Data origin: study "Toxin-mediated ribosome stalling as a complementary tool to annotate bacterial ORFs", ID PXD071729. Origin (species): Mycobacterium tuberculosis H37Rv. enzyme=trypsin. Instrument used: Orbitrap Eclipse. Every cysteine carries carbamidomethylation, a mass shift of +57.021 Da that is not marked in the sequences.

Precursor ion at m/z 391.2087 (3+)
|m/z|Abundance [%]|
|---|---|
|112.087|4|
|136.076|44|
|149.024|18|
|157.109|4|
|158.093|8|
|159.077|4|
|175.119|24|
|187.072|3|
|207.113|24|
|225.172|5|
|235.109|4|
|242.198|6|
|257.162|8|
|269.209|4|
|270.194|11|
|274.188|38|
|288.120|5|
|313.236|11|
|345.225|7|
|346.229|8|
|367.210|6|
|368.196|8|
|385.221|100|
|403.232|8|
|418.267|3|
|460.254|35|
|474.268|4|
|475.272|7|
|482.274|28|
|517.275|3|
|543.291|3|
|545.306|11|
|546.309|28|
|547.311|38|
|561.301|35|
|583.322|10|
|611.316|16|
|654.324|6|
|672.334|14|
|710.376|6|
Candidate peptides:
#1 RIDPETGEVR 99%
PTMs: none
Formula: C48H82N16O18
Monoisotopic mass: 1170.5993 Da
Error: +4.2 ppm
Protein: Protein GrpE (grpE, P9WMT5)
Species: Mycobacterium tuberculosis
Stretches of unproven order: R1-I2
Assigned peaks: [(112.087, "immonium R-NH3"), (157.109, "y1-H2O"), (158.093, "y1-NH3"), (159.077, "int. TG"), (175.119, "y1"), (187.072, "int. GE"), (242.198, "a2"), (257.162, "y2-NH3"), (270.194, "b2"), (274.188, "y2"), (288.120, "int. ETG"), (367.210, "b3-H2O"), (368.196, "b3-NH3"), (385.221, "b3"), (403.232, "y3"), (460.254, "y4"), (482.274, "b4"), (543.291, "y5-H2O"), (561.301, "y5"), (583.322, "a5"), (611.316, "b5"), (672.334, "y6-H2O")]